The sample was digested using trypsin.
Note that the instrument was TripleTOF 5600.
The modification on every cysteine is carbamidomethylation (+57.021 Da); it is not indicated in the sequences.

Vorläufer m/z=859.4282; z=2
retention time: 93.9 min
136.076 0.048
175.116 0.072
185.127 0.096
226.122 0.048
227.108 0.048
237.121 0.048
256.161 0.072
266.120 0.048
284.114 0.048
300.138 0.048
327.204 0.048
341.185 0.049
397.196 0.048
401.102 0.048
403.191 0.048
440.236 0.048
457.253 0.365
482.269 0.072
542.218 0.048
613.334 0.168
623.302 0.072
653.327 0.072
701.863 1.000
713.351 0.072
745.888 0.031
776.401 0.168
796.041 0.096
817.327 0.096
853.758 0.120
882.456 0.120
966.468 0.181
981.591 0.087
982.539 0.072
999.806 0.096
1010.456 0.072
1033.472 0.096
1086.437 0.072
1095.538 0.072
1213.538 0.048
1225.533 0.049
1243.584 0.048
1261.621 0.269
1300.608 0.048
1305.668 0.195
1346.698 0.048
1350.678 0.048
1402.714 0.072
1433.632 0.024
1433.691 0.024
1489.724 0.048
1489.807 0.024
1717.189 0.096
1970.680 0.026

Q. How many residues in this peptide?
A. 16 amino acid residues.

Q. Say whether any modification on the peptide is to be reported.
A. Yes - oxidation to kynurenine on W8.

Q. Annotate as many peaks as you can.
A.
175.116	y1 +R
457.253	y5
613.334	y7 +GV
776.401	y8 +Y
966.468	y9 +W[+3.9949]
1095.538	y10 +E
1305.668	y12 +PL
653.327	y12^2+
1402.714	y13 +P
701.863	y13^2+
1489.724	y14 +S
1261.621	b11
1243.584	b11-18
136.076	immonium Y

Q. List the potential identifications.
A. DISPPLEW[+3.9949]YGVPGGAR (prob. 90%)